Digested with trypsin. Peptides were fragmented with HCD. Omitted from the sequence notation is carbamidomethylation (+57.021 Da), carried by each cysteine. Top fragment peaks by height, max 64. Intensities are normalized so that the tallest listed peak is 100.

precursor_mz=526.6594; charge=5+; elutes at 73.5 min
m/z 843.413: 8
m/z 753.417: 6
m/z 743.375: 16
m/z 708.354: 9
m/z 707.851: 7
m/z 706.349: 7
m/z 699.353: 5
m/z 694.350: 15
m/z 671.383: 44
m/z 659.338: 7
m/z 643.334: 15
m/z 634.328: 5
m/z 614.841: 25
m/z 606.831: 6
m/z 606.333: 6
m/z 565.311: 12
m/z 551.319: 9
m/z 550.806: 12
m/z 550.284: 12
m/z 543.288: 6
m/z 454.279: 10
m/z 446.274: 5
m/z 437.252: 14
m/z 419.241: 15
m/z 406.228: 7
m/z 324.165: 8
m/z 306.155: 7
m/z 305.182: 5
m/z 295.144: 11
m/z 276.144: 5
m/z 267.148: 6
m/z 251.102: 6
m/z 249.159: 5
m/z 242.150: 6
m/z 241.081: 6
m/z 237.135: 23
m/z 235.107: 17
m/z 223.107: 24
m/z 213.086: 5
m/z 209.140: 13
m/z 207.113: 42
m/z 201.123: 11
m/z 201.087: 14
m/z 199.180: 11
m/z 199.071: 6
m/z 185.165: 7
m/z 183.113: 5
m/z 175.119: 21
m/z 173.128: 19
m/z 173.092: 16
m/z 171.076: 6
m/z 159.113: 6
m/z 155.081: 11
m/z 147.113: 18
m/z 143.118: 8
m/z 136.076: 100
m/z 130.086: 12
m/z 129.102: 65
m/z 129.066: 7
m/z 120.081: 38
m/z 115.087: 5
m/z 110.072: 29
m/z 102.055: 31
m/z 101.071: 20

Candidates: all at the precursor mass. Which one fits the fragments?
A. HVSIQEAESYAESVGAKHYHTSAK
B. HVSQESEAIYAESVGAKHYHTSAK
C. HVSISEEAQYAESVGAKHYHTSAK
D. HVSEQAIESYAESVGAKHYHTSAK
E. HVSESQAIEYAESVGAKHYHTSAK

Select A (HVSIQEAESYAESVGAKHYHTSAK). Number of matched b and y ions: 15 for A, 12 for B, 13 for C, 12 for D and 12 for E.

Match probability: 0.99
Fragment matches: 101.071 immonium Q | 102.055 immonium E | 110.072 immonium H | 129.102 y1-H2O | 130.086 y1-NH3 | 136.076 immonium Y | 147.113 y1 | 201.123 y2-NH3 | 209.140 a2 | 237.135 b2 | 305.182 y3 | 306.155 b3-H2O | 324.165 b3 | 406.228 y4 | 419.241 b4-H2O | 437.252 b4 | 543.288 y5 | 550.284 y10²⁺ | 565.311 b5 | 634.328 y12-H2O²⁺ | 643.334 y12²⁺ | 694.350 b6 | 706.349 y6 | 707.851 y13²⁺ | 708.354 y13²⁺ 13C | 743.375 y14²⁺ | 843.413 y7